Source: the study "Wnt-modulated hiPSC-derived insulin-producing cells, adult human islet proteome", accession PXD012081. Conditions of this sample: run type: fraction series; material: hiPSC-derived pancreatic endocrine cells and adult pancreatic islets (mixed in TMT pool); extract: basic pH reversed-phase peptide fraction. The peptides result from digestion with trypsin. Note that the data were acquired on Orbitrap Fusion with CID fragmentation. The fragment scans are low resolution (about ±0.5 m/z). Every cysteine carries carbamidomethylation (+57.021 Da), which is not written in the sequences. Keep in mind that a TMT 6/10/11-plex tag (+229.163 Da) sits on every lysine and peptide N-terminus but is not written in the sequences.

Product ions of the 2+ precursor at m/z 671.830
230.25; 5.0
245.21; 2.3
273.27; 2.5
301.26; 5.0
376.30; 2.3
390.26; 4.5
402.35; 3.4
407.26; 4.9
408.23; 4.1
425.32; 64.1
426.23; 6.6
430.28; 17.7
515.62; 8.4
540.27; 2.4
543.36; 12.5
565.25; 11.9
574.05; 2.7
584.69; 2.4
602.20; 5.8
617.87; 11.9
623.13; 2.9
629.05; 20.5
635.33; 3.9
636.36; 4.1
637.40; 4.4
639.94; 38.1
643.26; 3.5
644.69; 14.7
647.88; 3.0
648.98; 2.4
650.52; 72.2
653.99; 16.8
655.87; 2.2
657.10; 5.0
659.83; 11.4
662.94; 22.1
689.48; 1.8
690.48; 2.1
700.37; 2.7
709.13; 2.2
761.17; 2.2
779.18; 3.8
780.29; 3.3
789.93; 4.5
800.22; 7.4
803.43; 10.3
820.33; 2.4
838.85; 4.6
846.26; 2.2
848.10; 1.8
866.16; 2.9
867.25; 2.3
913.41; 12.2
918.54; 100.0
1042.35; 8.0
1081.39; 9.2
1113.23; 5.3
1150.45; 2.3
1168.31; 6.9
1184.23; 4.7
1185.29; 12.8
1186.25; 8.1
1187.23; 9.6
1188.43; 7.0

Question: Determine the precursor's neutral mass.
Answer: 1341.645 Da, obtained as 2 × (m/z − 1.00728).

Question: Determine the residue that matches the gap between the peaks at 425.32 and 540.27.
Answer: They sit 114.95 apart, and that matches aspartate (D) (residue mass 115.03).

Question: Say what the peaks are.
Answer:
- 245.21: y2-NH3
- 273.27: a1
- 301.26: b1
- 402.35: a2
- 407.26: y3-H2O
- 425.32: y3
- 426.23: y3 13C
- 430.28: b2
- 540.27: y4
- 543.36: b3
- 662.94: precursor-H2O²⁺
- 800.22: y6
- 803.43: b5
- 913.41: y7
- 918.54: b6
- 1042.35: y8
- 1081.39: b7
- 1150.45: b8-H2O

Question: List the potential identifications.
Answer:
1. AEIEMDYSR (99%)

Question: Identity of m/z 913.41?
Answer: The ion y7 gives the peak at m/z 913.41; it corresponds to the last 7 residues (IEMDYSR), charge 1+.